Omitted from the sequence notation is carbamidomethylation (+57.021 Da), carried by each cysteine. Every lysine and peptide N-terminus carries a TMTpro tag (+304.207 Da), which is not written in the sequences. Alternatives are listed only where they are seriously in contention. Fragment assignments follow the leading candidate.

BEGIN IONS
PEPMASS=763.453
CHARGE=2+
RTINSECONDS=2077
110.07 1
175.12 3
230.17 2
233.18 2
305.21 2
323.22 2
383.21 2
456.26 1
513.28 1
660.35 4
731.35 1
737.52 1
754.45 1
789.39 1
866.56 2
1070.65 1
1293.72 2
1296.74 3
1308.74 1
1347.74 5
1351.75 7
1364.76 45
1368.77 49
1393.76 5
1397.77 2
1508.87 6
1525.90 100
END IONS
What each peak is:
175.12 → y1
305.21 → whole tag
456.26 → y4
513.28 → y5
660.35 → y6
737.52 → b1
754.45 → precursor-H2O^2+
789.39 → y7
866.56 → b2
1070.65 → b4
1525.90 → precursor
Candidates, best first:
#1 KEFGPPSR [very likely, 90%]
Chemical formula: C57[13C]14H114N14[15N]4O18
Calculated mass: 1524.8910 Da
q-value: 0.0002
Observed mass: 1524.891 Da

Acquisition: Sample from Rattus norvegicus. Sample details: material: hippocampus; time: aged (70 weeks old at start); tmt mix: ethanol gavage and water gavage rats; fraction: 10. Enzyme: trypsin. What were the spectra measured on? Q Exactive HF.